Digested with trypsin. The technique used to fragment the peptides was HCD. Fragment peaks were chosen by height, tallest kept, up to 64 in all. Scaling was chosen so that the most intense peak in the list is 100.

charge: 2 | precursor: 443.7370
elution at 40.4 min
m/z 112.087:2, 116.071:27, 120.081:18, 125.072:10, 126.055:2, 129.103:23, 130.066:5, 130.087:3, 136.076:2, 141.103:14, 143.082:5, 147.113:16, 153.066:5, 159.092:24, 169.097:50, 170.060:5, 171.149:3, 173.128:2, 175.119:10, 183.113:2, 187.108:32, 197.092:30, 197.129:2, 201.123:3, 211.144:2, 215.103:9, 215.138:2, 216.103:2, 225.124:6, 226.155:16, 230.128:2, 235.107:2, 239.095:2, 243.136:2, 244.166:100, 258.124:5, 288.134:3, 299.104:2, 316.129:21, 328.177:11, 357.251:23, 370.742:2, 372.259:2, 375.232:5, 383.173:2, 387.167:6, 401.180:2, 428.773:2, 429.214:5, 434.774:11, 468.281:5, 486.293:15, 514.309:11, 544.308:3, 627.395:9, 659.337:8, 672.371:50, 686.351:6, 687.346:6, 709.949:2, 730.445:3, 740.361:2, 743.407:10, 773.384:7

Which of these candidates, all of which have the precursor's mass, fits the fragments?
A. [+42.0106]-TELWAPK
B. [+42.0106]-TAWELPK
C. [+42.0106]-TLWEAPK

[+42.0106]-TAWELPK, candidate B. Matched b and y ions by option: 4 for A, 9 for B and 4 for C.

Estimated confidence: firm
Annotation:
244.166 y_2
672.371 y_5
187.108 a_2
197.092 b_2-H2O
116.071 a_1
159.092 W immonium
129.103 y_1-H2O
357.251 y_3
316.129 internal-WE
147.113 y_1
226.155 y_2-H2O
486.293 y_4
328.177 y_5-NH3^2
743.407 y_6
215.103 b_2
387.167 internal-AWE
225.124 internal-EL-H2O
258.124 internal-AW
468.281 y_4-H2O
429.214 internal-WEL
130.087 y_1-NH3
288.134 internal-WE-CO
215.138 internal-EL-CO
383.173 b_3-H2O
401.180 b_3
243.136 internal-EL
230.128 internal-AW-CO
740.361 b_6
211.144 internal-LP